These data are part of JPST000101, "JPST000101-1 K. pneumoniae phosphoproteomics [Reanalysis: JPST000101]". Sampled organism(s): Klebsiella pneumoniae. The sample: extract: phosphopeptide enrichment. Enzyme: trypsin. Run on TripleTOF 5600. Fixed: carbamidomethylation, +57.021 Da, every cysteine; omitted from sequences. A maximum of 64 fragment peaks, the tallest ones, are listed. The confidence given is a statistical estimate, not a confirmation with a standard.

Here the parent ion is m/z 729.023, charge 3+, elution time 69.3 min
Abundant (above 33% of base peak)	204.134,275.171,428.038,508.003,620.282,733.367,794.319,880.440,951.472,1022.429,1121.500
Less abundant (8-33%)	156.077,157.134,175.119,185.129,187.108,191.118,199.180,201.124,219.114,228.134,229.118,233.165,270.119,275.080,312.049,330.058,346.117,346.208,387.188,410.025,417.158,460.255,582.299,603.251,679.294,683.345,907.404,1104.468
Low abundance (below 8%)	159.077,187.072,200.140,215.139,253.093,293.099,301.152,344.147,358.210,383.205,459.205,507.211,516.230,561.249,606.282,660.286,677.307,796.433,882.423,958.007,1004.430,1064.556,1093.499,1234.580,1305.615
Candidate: KEEEYDLDVIAFLCNAAGK, confident, 99%
Mods: only the fixed ones
Chemical formula: C96H149N23O33S
Monoisotopic mass: 2184.0409 Da
Intensity explained: 70%
Stretches of unproven order: K1-E3, G18-K19
What each peak is: 157.134: int IA-CO, 185.129: int IA, 187.108: y2-NH3, 191.118: int AF-CO, 201.124: int DL-CO, 204.134: y2, 219.114: int AF, 229.118: int DL, 275.080: int CN, 275.171: y3, 344.147: int DLD, 346.117: int CNA, 346.208: y4, 387.188: b3, 417.158: int CNAA, 459.205: int LCNA, 460.255: y5, 507.211: int YDLD, 516.230: b4, 561.249: b9^2+, 603.251: y6-NH3, 620.282: y6, 679.294: b5, 733.367: y7, 794.319: b6, 880.440: y8, 907.404: b7, 951.472: y9, 1004.430: b8-H2O, 1022.429: b8, 1064.556: y10, 1093.499: a9, 1104.468: b9-NH3, 1121.500: b9, 1234.580: b10, 1305.615: b11